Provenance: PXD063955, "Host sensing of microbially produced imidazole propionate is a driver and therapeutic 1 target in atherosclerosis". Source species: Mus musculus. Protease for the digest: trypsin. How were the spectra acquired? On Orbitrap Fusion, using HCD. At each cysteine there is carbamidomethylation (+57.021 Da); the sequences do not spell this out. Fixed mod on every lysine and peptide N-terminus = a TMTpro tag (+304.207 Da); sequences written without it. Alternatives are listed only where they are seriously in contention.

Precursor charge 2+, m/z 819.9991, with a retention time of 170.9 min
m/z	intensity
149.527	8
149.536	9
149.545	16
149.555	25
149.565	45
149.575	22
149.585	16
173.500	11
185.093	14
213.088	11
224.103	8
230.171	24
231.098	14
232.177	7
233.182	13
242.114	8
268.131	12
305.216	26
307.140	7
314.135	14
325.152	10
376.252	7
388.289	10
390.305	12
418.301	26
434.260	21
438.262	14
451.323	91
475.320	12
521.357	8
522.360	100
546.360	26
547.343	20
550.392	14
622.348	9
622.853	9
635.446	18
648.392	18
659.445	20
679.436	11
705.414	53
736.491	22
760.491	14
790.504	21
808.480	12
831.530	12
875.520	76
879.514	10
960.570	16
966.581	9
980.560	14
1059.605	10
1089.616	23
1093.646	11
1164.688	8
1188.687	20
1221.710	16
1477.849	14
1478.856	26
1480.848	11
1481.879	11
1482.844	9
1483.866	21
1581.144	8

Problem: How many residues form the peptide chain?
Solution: 10 residues in total.

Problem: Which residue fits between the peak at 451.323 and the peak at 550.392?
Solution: A residue mass of 99.068, that of valine (V), matches the observed gap of 99.069.

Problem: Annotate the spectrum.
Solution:
| m/z | ion |
|---|---|
| 451.323 | y1 |
| 550.392 | y2 |
| 679.436 | y3 |
| 808.480 | y4 |
| 879.514 | y5 |
| 980.560 | y6 |
| 1093.646 | y7 |
| 1164.688 | y8 |
| 1221.710 | y9 |
| 418.301 | b1 |
| 475.320 | b2 |
| 546.360 | b3 |
| 659.445 | b4 |
| 760.491 | b5 |
| 831.530 | b6 |
| 960.570 | b7 |
| 1089.616 | b8 |
| 1188.687 | b9 |
| 390.305 | a1 |
| 305.216 | whole tag |

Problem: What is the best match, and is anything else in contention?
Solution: LGALTAEEVK
Probability correct: 99%
Probably mixed in: EITGIGPSTTTETETIAK, charge 3, m/z 819.79; its peaks: y2 522.360, b2 547.343, y3 635.446, b3 648.392, b4 705.414, y4 736.491, b6 875.520, y6 966.581, b8 1059.605